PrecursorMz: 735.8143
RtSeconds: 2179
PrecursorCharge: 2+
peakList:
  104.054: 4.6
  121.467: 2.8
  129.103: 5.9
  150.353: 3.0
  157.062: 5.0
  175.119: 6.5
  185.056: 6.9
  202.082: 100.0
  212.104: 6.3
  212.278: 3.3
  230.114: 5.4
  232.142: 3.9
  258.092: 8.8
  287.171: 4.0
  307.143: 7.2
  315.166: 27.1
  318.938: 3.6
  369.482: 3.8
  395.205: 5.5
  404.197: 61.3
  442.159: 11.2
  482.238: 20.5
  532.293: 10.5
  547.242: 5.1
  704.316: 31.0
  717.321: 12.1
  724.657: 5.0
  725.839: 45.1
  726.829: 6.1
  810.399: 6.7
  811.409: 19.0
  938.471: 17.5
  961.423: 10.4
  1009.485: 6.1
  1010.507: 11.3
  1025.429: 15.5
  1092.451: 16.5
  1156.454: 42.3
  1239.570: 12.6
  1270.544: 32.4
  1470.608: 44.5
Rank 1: SNIMDM(ox)C(cam)AKPC(cam)K (99%)
Mods: oxidation on M6, carbamidomethylation on C7 and carbamidomethylation on C11; Chemical formula: C57H99N17O20S4; Calculated mass: 1469.6135 Da; Precursor error: +0.4 ppm; Share of listed intensity explained: 46%; Bond coverage: 6 of 11; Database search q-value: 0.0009
Peak assignments: M immonium 104.054, y(1)-H2O 129.103, b(2)-NH3 185.056, b(2) 202.082, PC(cam) internal 258.092, a(3) 287.171, y(2) 307.143, b(3) 315.166, y(3) 404.197, y(4) 532.293, y(8)-CH4SO 961.423, y(8) 1025.429, y(9) 1156.454

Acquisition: The sample was taken from Drosophila melanogaster. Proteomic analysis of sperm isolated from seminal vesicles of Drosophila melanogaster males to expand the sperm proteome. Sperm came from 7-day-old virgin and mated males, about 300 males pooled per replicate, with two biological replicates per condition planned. Recorded for this sample: strain: w1118; material: sperm from seminal vesicles; time: 7 days old; medium: cornmeal medium. Proteins were proteolysed with trypsin. Note that the instrument was Q Exactive.